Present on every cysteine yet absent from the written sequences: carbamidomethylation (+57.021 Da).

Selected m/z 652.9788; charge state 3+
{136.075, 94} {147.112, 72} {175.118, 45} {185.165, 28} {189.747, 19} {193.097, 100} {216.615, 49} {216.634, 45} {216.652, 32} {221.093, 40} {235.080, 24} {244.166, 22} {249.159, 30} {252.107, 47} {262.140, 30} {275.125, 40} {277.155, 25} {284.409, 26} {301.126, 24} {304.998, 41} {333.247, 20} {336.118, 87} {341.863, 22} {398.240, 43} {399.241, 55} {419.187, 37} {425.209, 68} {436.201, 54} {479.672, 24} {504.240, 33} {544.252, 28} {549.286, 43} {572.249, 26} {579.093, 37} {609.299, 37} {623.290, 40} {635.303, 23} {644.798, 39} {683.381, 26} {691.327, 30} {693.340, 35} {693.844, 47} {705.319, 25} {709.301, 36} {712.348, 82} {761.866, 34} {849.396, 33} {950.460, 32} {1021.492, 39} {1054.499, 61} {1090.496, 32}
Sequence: no reliable match
Measured neutral mass: 1955.915 Da

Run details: The proteins had been digested by trypsin. For these measurements the instrument was Q Exactive HF-X and fragmentation was done by HCD.